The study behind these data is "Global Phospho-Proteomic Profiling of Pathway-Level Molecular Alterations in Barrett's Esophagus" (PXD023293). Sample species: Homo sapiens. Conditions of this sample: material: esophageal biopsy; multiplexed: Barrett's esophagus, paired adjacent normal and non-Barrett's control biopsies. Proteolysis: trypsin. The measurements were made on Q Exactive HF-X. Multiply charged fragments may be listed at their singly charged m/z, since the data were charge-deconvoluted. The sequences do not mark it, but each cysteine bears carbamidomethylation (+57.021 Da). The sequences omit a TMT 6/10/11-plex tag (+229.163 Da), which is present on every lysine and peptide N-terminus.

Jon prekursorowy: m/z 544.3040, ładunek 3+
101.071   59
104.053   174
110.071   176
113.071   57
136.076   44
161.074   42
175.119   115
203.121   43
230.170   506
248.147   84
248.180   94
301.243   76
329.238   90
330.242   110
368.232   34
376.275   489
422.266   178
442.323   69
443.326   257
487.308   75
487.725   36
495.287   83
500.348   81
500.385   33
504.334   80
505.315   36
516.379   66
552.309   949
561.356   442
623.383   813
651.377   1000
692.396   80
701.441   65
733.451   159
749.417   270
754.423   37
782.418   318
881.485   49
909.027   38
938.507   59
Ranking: {"VASHINEM[Oxidation]QK": "70%"}
Measured neutral mass: 1629.890 Da
Matched peaks:
mz,ion
230.17,tag ion
376.28,y1
110.07,immonium H
104.05,immonium M
329.24,b1
504.33,y2
301.24,a1
487.31,b3
101.07,immonium Q